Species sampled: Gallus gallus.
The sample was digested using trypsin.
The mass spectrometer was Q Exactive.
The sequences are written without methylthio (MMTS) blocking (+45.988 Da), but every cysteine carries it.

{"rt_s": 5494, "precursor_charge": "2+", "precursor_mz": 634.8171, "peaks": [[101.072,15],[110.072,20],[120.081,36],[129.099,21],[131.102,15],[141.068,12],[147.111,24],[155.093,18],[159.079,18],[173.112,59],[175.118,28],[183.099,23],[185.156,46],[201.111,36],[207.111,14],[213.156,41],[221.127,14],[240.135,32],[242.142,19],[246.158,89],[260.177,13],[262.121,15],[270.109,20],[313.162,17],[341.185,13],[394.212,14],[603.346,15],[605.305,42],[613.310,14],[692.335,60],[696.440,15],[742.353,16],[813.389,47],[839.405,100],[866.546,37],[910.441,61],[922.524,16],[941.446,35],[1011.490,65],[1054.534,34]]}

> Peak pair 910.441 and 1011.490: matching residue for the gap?
The gap is 101.049, which matches threonine (T), residue mass 101.048.

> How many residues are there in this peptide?
The peptide is 12 residues long.

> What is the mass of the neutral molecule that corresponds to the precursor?
Computed: 1267.620 Da. Method: (m/z − 1.00728) × 2.

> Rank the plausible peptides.
GTVTAFSPFDAR 99%

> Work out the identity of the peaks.
175.118  y1 +R
246.158  y2 +A
605.305  y5 +PFD
692.335  y6 +S
839.405  y7 +F
910.441  y8 +A
1011.490  y9 +T
159.079  b2 +GT
141.068  b2-H2O
240.135  b3-H2O
341.185  b4-H2O
120.081  imm. F

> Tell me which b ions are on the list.
b2.

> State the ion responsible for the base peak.
You are looking at y7 at m/z 839.405, which corresponds to the last 7 residues (FSPFDAR), charge 1+.